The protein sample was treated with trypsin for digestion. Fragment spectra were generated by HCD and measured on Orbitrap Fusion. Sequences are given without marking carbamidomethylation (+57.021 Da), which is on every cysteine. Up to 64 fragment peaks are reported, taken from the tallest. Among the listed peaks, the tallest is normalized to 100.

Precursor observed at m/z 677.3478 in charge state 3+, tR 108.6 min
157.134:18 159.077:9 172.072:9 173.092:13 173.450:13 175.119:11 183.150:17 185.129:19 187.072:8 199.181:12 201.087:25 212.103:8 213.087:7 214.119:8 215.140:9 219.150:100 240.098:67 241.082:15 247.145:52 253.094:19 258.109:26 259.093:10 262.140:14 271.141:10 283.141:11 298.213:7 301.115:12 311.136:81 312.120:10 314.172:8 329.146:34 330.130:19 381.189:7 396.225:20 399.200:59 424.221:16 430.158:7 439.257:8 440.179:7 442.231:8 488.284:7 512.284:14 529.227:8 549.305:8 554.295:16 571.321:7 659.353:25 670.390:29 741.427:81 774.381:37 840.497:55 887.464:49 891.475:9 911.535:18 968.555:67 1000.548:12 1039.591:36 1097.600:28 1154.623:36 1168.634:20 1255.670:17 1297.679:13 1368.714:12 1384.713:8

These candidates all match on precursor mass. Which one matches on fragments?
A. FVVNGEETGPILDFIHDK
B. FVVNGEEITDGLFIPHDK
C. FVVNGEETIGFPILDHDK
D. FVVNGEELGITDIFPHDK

It's A: FVVNGEETGPILDFIHDK. b and y ions matched to peaks: 13 for A, 5 for B, 6 for C and 5 for D.

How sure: 0.99
Peak identities: 219.150 a2+ | 247.145 b2+ | 262.140 y2+ | 271.141 int VNG | 301.115 int NGE | 381.189 y3-H2O+ | 399.200 y3+ | 430.158 int NGEE | 439.257 int PILD | 512.284 y4+ | 549.305 y9++ | 659.353 y5+ | 774.381 y6+ | 887.464 y7+ | 1000.548 y8+ | 1097.600 y9+ | 1154.623 y10+ | 1255.670 y11+ | 1384.713 y12+